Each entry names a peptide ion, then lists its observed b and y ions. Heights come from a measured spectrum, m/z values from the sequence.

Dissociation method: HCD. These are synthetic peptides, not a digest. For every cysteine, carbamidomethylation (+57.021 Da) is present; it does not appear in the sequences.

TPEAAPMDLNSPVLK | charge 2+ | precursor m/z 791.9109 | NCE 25
147.113 : 5.0 y1 / 199.108 : 9.0 b2 / 260.197 : 2.0 y2 / 328.150 : 9.0 b3 /
399.187 : 21.0 b4 / 456.318 : 5.0 y4 / 470.225 : 42.0 b5 / 543.350 : 1.0 y5 /
557.302 : 12.0 y10^2 / 592.821 : 3.0 y11^2 / 657.393 : 3.0 y6 / 692.861 : 1.0 y13^2 /
741.387 : 17.0 y14^2 / 770.477 : 3.0 y7 / 813.345 : 2.0 b8 / 885.504 : 4.0 y8 /
1016.544 : 2.0 y9 / 1113.597 : 100.0 y10 / 1184.634 : 18.0 y11 / 1255.672 : 11.0 y12 /
1384.714 : 6.0 y13

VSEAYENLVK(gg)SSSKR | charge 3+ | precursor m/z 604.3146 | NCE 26
175.119 : 3.0 y1 / 187.108 : 18.0 b2 / 316.150 : 3.0 b3 / 387.187 : 5.0 b4 /
403.728 : 3.0 y6^2 / 453.262 : 3.0 y7^2 / 477.278 : 2.0 y4 / 550.251 : 3.0 b5 /
564.310 : 4.0 y5 / 566.825 : 7.0 y9^2 / 631.347 : 15.0 y10^2 / 712.878 : 34.0 y11^2 /
748.397 : 47.0 y12^2 / 806.448 : 9.0 y6 / 812.918 : 71.0 y13^2 / 856.434 : 100.0 y14^2 /
905.516 : 3.0 y7

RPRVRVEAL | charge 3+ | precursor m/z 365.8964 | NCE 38
132.102 : 100.0 y1 / 203.139 : 19.2 y2 / 205.635 : 23.4 b3^2 / 254.161 : 27.7 b2 /
255.169 : 27.7 b4^2 / 333.220 : 19.2 b5^2 / 382.754 : 14.9 b6^2 / 410.262 : 4.3 b3 /
421.764 : 6.4 y7^2 / 431.250 : 6.4 y4 / 447.275 : 31.9 b7^2 / 470.290 : 40.4 y8^2 /
482.794 : 2.1 b8^2 / 509.331 : 17.0 b4 / 587.351 : 6.4 y5 / 686.420 : 14.9 y6

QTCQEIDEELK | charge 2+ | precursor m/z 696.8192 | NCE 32
147.113 : 64.0 y1 / 230.114 : 21.0 b2 / 260.197 : 66.0 y2 / 389.239 : 23.0 y3 /
390.144 : 25.0 b3 / 518.282 : 52.0 y4 / 582.266 : 11.0 y9^2 / 633.309 : 100.0 y5 /
746.393 : 64.0 y6 / 875.436 : 76.0 y7 / 1003.494 : 35.0 y8 / 1163.525 : 51.0 y9 /
1264.573 : 13.0 y10

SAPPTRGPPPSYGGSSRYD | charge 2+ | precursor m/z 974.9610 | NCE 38
159.076 : 15.9 b2 / 256.129 : 18.2 b3 / 297.108 : 22.7 y2 / 453.209 : 11.4 y3 /
593.262 : 22.7 y11^2 / 610.331 : 52.3 b6 / 641.789 : 20.5 y12^2 / 667.352 : 27.3 b7 /
741.316 : 27.3 y7 / 748.350 : 13.6 y14^2 / 826.911 : 86.4 b17^2 / 847.400 : 15.9 y16^2 /
861.458 : 9.1 b9 / 895.926 : 56.8 y17^2 / 904.380 : 20.5 y8 / 908.442 : 22.7 b18^2 /
1045.542 : 15.9 b11 / 1088.464 : 29.5 y10 / 1185.517 : 47.7 y11 / 1208.606 : 13.6 b12 /
1282.570 : 77.3 y12 / 1339.591 : 100.0 y13

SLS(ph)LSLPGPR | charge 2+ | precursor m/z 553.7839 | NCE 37
175.119 : 12.0 y1 / 201.123 : 18.0 b2 / 272.172 : 5.0 y2 / 329.193 : 8.0 y3 /
368.122 : 5.0 b3 / 426.246 : 100.0 y4 / 539.330 : 24.0 y5 / 626.362 : 79.0 y6 /
739.446 : 23.0 y7 / 906.444 : 6.0 y8

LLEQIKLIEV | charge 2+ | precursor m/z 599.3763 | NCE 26
118.086 : 38.9 y1 / 227.175 : 100.0 b2 / 247.129 : 22.2 y2 / 601.392 : 36.1 y5 /
714.476 : 25.0 y6 / 725.456 : 19.4 b6 / 838.540 : 30.6 b7 / 842.535 : 19.4 y7 /
951.624 : 61.1 b8 / 971.577 : 75.0 y8 / 1080.666 : 22.2 b9

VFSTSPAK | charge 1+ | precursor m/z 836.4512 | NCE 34
147.113 : 14.0 y1 / 218.150 : 11.0 y2 / 247.144 : 13.0 b2 / 315.203 : 100.0 y3 /
334.176 : 7.0 b3 / 402.235 : 31.0 y4 / 503.282 : 9.0 y5 / 522.256 : 2.0 b5 /
590.314 : 18.0 y6 / 737.383 : 6.0 y7